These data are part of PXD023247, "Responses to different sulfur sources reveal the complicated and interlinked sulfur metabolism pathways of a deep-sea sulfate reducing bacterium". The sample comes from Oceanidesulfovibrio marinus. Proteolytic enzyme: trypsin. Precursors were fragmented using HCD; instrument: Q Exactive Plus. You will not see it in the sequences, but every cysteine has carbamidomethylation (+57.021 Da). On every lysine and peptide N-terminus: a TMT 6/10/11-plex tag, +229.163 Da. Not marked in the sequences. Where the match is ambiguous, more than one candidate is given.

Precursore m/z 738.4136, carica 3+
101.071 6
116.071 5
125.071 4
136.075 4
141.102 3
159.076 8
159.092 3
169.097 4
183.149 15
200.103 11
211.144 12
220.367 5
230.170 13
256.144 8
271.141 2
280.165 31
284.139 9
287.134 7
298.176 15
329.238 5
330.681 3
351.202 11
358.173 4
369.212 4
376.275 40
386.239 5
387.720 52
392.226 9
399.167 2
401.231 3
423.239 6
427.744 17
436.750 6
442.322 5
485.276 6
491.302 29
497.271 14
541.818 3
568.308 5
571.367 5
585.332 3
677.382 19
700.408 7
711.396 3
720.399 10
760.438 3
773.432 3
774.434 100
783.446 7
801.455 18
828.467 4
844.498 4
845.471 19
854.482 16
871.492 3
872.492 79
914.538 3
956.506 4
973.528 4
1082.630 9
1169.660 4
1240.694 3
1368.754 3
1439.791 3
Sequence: VIEETAPLSAQAPWDK (99%)
Modified residues: only the fixed ones
Calculated mass: 2212.2145 Da
Source protein: GTP cyclohydrolase 1 type 2 homolog (DQK91_07105, A0A6P1ZIW4)
Protein positions: 9-24
Order not shown by the fragments: P7-L8
Annotated peaks: 101.07 -> imm(Q) | 141.10 -> AP-CO internal | 159.08 -> SA internal | 159.09 -> imm(W) | 169.10 -> AP internal | 183.15 -> PL-CO internal | 200.10 -> AQ internal | 211.14 -> PL internal | 230.17 -> whole tag | 256.14 -> PW-CO internal | 271.14 -> AQA internal | 280.17 -> PLS-H2O internal | 284.14 -> PW internal | 287.13 -> SAQ internal | 298.18 -> PLS internal | 329.24 -> b1 | 330.68 -> y3-NH3^2+ | 358.17 -> SAQA internal | 369.21 -> APLS internal | 376.28 -> y1 | 387.72 -> y4^2+ | 399.17 -> PWD internal | 423.24 -> y5^2+ | 442.32 -> b2 | 491.30 -> y2 | 497.27 -> PLSAQ internal | 568.31 -> PLSAQA internal | 571.37 -> b3 | 677.38 -> y3 | 700.41 -> b4 | 774.43 -> y4 | 783.45 -> b5-H2O | 801.46 -> b5 | 844.50 -> a6 | 845.47 -> y5 | 854.48 -> b6-H2O | 872.49 -> b6 | 956.51 -> y6-NH3 | 973.53 -> y6 | 1082.63 -> b8 | 1169.66 -> b9 | 1240.69 -> b10 | 1368.75 -> b11 | 1439.79 -> b12